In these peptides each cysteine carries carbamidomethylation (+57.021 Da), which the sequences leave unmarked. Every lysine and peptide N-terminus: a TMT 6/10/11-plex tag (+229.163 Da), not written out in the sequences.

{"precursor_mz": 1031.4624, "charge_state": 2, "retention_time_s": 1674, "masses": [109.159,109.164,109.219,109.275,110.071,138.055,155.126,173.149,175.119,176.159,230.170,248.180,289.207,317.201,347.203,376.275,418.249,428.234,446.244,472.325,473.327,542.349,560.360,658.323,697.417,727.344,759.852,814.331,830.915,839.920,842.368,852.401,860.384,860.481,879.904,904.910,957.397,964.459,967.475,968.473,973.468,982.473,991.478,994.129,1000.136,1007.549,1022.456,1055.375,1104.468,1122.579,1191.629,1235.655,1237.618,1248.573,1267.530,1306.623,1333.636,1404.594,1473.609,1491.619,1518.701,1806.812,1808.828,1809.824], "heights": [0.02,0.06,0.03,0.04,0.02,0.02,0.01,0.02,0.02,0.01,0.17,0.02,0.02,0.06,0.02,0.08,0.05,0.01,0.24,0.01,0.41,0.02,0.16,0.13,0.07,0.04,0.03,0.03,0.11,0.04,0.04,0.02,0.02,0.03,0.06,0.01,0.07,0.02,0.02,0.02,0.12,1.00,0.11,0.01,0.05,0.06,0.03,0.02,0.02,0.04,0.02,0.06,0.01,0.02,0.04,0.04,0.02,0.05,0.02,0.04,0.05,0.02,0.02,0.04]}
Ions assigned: 376.28 (y1 +K), 473.33 (y2 +P), 560.36 (y3 +S), 697.42 (y4 +H), 860.48 (y5 +Y), 1007.55 (y6 +F), 1122.58 (y7 +D), 1404.59 (y9 +S(ph)D), 317.20 (b1 +S), 446.24 (b2 +E), 658.32 (b4 +PD), 1055.38 (b7 +S(ph)DD), 542.35 (y3-H2O), 1306.62 (y9-H3PO4), 1518.70 (y11-H3PO4), 759.85 (y11-H3PO4++), 428.23 (b2-H2O), 727.34 (b5-H3PO4), 842.37 (b6-H3PO4), 957.40 (b7-H3PO4), 1104.47 (b8-H3PO4), 1267.53 (b9-H3PO4), 1491.62 (b11-H3PO4), 289.21 (a1), 418.25 (a2), 982.47 (precursor-H3PO4++), 1022.46 (precursor-H2O++), 110.07 (immonium H), 230.17 (tag ion)
Sequence: SEPDS(ph)DDFYHSPK
ID confidence: confident, 99%
Modified residues: phosphorylation on S5
Formula: C82[13C]8H131N18[15N]2O33P
Calculated monoisotopic mass: 2060.9134 Da
Mass error: -1.5 ppm
Bonds covered: 10 of 12
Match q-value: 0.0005
Precursor neutral mass: 2060.910 Da

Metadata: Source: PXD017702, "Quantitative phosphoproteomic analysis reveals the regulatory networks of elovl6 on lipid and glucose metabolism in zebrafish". The sample originates from Danio rerio. Recorded for this sample: material: liver; extract: IMAC phosphopeptide enrichment; tmt mix: wild type and elovl6 knockout livers. Enzyme used for proteolysis: trypsin. Fragmentation by HCD; spectra measured on Q Exactive Plus.